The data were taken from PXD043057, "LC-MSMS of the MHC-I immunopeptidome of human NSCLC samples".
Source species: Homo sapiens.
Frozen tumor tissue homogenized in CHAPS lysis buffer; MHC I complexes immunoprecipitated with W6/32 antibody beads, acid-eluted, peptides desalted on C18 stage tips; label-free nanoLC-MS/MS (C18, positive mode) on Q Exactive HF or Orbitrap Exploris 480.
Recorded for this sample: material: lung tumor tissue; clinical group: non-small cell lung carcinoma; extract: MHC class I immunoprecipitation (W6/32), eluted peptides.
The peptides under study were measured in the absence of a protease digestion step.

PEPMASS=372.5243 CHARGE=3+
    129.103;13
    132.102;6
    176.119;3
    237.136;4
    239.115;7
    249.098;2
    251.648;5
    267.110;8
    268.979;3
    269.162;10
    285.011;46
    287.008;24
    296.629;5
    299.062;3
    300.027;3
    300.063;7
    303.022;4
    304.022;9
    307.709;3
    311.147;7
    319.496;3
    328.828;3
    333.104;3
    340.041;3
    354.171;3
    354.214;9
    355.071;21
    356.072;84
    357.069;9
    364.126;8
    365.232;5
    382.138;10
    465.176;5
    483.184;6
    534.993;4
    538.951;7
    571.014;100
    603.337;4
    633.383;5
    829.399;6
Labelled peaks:
132.102	y1+
239.115	a2+
249.098	b2-H2O+
267.110	b2+
269.162	y2+
364.126	b3-H2O+
382.138	b3+
465.176	b4-H2O+
483.184	b4+
633.383	y5+
829.399	b7-H2O+
Putative peptide: HEDTHKVHL
Certainty: 0.99
Molecular formula: C48H74N16O15; Theoretical neutral mass: 1114.5520 Da; Precursor mass error: -0.8 ppm; Cleavages seen: 5 of 8; Measured neutral mass: 1114.551 Da